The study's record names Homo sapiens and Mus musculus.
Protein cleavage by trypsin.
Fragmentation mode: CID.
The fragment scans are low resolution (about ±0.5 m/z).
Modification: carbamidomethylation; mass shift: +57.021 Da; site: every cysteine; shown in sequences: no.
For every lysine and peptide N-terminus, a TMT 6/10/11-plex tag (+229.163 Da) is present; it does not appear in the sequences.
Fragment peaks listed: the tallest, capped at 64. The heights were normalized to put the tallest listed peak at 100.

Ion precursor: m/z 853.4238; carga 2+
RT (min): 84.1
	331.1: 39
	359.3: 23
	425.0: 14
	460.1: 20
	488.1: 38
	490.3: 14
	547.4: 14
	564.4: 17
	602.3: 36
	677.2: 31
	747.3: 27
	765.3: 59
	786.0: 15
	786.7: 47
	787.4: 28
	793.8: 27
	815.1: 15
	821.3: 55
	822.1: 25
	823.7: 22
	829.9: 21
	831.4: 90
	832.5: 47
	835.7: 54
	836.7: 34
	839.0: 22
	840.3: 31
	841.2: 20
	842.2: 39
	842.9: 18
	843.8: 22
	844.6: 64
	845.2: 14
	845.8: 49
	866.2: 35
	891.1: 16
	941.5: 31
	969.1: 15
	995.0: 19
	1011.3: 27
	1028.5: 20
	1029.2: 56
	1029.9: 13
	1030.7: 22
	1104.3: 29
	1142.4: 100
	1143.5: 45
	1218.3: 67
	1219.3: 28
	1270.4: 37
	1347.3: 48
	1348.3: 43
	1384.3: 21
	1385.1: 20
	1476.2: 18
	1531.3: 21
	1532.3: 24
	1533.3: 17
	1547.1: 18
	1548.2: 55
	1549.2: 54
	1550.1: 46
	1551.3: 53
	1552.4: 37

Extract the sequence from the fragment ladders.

The precursor m/z of 853.4238 at charge 2+ translates to a neutral mass of 1704.833 Da.

The y-ion series, read from the C-terminus, with a start of 19.018 (water plus a proton):
y? 677.2: +658.2 = a gap of unknown composition
y? 840.3: +163.1 = Y
y? 941.5: +101.2 = T
y? 1104.3: +162.8 = Y
y? 1218.3: +114.0 = N
y? 1347.3: +129.0 = E
Step from the last y ion to MH+: 358.5 = E with the terminal +229.16

Stepping through the b ions from the N-terminus, beginning from a proton (1.007):
b1 359.3: +358.3 = E with the terminal +229.16
b2 488.1: +128.8 = E
b3 602.3: +114.2 = N
b4 765.3: +163.0 = Y
b5 866.2: +100.9 = T
b6 1029.2: +163.0 = Y
b7 1142.4: +113.2 = L/I
b8 1270.4: +128.0 = Q
b9 1384.3: +113.9 = N
From: last b ion; to: whole peptide (MH+ - H2O); difference: 303.5 = a gap that may be F + R, or M(+15.99) + R (this step gives no order)

These steps get as far as EENYTYLQN(303.5 Da), leaving the gaps open. Each L may be isoleucine.

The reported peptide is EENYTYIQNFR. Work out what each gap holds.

FR accounts for the 303.5 gap (calc. 303.170).
Calculated mass 1704.831 Da; observed 1704.833 Da.

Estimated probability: 99%
Identified fragments: y5 = 677.2 | y6 = 840.3 | y7 = 941.5 | y8 = 1104.3 | y9 = 1218.3 | y10 = 1347.3 | b1 = 359.3 | b2 = 488.1 | b3 = 602.3 | b4 = 765.3 | b5 = 866.2 | b6 = 1029.2 | b7 = 1142.4 | b8 = 1270.4 | b9 = 1384.3 | b4-H2O = 747.3 | b6-H2O = 1011.3 | a1 = 331.1 | a2 = 460.1 | prec-H2O(2+) = 844.6 | y6+i = 841.2 | b7+i = 1143.5 | y9+i = 1219.3 | y10+i = 1348.3 | b9+i = 1385.1